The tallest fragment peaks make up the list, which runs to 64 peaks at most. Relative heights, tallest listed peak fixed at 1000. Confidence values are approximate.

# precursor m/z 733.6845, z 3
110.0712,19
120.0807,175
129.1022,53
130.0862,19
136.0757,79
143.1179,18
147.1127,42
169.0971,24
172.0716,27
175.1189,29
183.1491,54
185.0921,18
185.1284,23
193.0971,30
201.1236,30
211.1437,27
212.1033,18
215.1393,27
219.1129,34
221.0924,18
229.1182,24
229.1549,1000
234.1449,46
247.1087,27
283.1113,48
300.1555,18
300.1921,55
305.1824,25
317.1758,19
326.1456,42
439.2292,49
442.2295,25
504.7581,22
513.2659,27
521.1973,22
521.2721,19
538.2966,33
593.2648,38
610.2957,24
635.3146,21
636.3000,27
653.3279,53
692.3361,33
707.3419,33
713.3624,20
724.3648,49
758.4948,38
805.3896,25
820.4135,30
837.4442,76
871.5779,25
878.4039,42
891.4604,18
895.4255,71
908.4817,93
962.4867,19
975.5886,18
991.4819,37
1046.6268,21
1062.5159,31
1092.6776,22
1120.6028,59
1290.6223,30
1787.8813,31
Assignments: y1 +K = 147.1127; y2 +S = 234.1449; y3 +A = 305.1824; y6 +NFF = 713.3624; y10(2+) = 610.2957; y15 = 1787.8813; y1-H2O = 129.1022; y1-NH3 = 130.0862; b2-CH4SO = 247.1087; a2 = 283.1113; Imm-F = 120.0807; Imm-Y = 136.0757
Best match: M(ox)YTGNQLRDMFLNFFASK
How sure: 70%
Could also be: MYTGNQLRDM(ox)FLNFFASK (prob. 15%)
Same sequence; the site is what is uncertain.
Precursor neutral mass: 2198.032 Da

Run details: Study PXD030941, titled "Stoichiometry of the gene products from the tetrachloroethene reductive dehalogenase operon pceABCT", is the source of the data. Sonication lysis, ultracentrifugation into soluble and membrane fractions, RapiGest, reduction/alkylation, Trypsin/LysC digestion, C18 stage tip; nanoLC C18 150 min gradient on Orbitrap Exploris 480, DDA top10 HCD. Cleavage enzyme: trypsin. MS/MS acquired on Orbitrap Exploris 480.